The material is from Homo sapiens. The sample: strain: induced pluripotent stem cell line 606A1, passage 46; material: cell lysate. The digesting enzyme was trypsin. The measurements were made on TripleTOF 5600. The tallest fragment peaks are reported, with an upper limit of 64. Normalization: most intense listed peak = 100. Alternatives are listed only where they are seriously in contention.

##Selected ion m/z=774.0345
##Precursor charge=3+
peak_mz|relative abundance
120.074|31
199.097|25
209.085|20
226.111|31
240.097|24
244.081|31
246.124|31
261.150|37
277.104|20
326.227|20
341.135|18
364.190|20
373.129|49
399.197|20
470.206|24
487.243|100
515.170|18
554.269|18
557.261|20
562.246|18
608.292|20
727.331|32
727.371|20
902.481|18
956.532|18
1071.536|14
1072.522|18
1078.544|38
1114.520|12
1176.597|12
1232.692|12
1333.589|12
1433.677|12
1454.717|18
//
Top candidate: DQELAAVLEC(cam)LTFEDVPENK
Match probability: 0.60
Lower-ranked matches: other, probability 0.40
Precursor neutral mass: 2319.082 Da
Marked peaks:
487.243: y4
373.129: b3 +DQE
557.261: b5 +LA
727.371: b7 +AV
1333.589: y11-H2O